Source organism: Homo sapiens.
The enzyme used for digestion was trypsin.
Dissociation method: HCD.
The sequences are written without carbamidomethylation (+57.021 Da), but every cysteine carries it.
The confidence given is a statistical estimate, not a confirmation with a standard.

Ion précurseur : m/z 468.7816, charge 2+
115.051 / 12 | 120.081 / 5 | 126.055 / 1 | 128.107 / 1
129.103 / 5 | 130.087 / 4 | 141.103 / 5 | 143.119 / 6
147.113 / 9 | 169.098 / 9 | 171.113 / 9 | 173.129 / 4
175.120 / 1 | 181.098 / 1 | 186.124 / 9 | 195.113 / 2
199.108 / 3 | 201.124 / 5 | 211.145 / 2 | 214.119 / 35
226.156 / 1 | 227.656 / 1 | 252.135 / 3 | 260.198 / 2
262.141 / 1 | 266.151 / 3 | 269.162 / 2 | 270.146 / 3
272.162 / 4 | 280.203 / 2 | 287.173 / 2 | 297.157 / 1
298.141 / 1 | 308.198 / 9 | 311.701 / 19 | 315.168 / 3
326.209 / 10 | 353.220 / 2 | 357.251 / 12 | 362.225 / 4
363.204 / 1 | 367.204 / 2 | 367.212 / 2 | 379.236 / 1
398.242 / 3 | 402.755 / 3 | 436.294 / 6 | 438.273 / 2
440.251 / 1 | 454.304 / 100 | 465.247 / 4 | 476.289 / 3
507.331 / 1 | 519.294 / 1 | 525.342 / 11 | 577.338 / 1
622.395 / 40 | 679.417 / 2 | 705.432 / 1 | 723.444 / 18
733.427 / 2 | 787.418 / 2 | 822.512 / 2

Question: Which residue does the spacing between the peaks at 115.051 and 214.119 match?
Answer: Difference 99.068, in line with valine (V) (residue mass 99.068).

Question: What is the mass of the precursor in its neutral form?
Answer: 935.549 Da, from (m/z − 1.00728) × 2.

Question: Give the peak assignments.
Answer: y1 +K 147.11; y2 +I 260.20; y3 +P 357.25; y4 +P 454.30; y4(2+) 227.66; y5 +A 525.34; y6 +P 622.40; y6(2+) 311.70; y7 +T 723.44; y7(2+) 362.23; y8 +V 822.51; b1 +[Carbamyl]-A 115.05; b2 +V 214.12; b3 +T 315.17; y1-H2O 129.10; y1-NH3 130.09; y4-H2O 436.29; y7-H2O 705.43; y7-H2O(2+) 353.22; y8-H2O(2+) 402.76; b3-H2O 297.16; b5-H2O 465.25; a2 186.12; a3 287.17; internal PA-CO 141.10; internal PA 169.10; internal TP-CO 171.11; internal VT-CO 173.13; internal TP-H2O 181.10; internal PP 195.11; internal TP 199.11; internal VT 201.12; internal PI 211.15; internal TPA-H2O 252.14; internal PAP 266.15; internal TPA 270.15; internal PPI 308.20; internal PAPP 363.20; internal APPI 379.24; internal PAPPI 476.29

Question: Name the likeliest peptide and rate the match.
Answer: [Carbamyl]-AVTPAPPIK, probability 99%

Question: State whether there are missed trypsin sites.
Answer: No missed cleavages.

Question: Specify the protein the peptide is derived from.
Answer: NADH dehydrogenase [ubiquinone] 1 alpha subcomplex subunit 7 (NDUFA7, O95182), residues 94 to 102.

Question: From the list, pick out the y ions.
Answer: y1, y2, y3, y4, y5, y6, y7 and y8.